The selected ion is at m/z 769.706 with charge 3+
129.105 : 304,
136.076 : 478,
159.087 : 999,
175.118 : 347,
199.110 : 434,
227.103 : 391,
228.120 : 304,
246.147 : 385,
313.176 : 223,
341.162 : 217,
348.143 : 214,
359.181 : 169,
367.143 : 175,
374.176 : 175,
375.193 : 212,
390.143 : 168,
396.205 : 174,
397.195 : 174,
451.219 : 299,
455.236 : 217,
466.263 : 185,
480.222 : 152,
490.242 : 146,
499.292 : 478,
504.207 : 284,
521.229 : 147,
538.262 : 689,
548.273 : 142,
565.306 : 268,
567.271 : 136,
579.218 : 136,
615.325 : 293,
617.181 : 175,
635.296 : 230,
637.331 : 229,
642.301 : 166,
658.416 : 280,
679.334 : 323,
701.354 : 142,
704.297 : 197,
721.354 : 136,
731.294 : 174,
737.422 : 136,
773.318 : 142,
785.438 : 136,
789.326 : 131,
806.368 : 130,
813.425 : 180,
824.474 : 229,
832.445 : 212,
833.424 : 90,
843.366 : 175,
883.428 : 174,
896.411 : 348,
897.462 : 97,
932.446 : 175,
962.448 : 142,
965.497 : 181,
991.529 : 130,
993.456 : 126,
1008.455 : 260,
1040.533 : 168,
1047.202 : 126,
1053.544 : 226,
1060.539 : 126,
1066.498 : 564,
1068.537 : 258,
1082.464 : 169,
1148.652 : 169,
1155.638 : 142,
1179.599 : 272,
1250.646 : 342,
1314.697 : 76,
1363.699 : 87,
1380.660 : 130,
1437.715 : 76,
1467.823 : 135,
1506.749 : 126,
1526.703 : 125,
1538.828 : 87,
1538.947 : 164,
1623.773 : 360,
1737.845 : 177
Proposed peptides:
#1 TPELDQPFEALGLKDDEYAR, 90%
Modified residues: none
Elemental formula: C102H155N25O36
Cleavages seen: 8 of 19
Measured neutral mass: 2306.096 Da
Ion assignments:
m/z 538.26: y4
m/z 1066.50: y9
m/z 136.08: Imm-Y
m/z 199.11: b2
m/z 1623.77: y14
m/z 896.41: y7
m/z 175.12: y1
m/z 1250.65: y11
m/z 1179.60: y10
m/z 521.23: y4-NH3

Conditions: Species sampled: Corynebacterium glutamicum ATCC 13032. Conditions of this sample: strain: ATCC 13032; genotype: wild type; material: cells; medium: glucose minimal medium; time: late exponential phase; treatment: regular iron; dose: 36 µM iron. Enzymatic digestion was performed using trypsin. The experiment used TripleTOF 6600 as its mass spectrometer.